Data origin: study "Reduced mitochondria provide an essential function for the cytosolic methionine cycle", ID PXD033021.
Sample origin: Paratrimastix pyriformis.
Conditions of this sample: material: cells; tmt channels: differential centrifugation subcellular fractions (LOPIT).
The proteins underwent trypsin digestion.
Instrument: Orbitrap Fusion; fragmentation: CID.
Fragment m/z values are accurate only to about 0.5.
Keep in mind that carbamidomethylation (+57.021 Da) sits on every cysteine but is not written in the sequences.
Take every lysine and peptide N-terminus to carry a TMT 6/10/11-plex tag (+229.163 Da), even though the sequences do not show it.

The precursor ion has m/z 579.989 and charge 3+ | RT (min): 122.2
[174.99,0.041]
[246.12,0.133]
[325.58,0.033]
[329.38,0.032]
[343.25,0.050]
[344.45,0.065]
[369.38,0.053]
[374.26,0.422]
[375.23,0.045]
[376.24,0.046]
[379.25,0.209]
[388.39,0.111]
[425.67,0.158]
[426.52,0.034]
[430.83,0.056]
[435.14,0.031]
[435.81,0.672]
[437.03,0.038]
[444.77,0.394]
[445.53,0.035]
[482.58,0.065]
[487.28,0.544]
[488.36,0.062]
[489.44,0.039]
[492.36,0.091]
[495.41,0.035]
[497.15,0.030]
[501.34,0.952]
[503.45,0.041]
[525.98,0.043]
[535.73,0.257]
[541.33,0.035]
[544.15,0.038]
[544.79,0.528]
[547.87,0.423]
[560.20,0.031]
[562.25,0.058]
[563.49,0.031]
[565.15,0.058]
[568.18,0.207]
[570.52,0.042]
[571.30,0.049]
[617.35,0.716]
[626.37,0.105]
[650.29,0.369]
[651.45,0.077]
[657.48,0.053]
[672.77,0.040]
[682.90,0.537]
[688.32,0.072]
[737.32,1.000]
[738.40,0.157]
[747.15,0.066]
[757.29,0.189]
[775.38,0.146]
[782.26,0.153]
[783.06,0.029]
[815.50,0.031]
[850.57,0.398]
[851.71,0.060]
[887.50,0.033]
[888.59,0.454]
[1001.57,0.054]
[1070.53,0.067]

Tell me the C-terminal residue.
Arginine (R)

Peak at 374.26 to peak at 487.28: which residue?
That is a gap of 113.02, so it matches leucine or isoleucine (L/I) (residue mass 113.08).

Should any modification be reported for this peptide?
No.

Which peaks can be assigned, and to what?
174.99 y1, 246.12 y2, 374.26 y3, 487.28 y4, 650.29 y5, 737.32 y6, 369.38 y6^2, 850.57 y7, 425.67 y7^2, 525.98 y9^2, 343.25 b1, 503.45 b2, 560.20 b3, 688.32 b4, 775.38 b5, 388.39 b5^2, 888.59 b6, 444.77 b6^2, 1001.57 b7, 501.34 b7^2, 544.79 b8^2, 626.37 b9^2, 682.90 b10^2, 782.26 b12^2, 757.29 b5-H2O, 435.81 b6-H2O^2, 492.36 b7-H2O^2, 1070.53 b8-H2O, 535.73 b8-H2O^2, 617.35 b9-H2O^2, 375.23 y3 13C, 488.36 y4 13C, 651.45 y5 13C, 738.40 y6 13C, 851.71 y7 13C

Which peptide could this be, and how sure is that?
ICGQSLISYLQAR (99%)

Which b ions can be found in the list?
b1, b2, b3, b4, b5, b6, b7, b8, b9, b10 and b12.

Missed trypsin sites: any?
It has none.

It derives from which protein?
Coatomer subunit alpha (CopA) (PAPYR_4014, A0ABQ8UL54), residues 648 to 660.

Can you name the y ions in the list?
y1, y2, y3, y4, y5, y6, y7 and y9.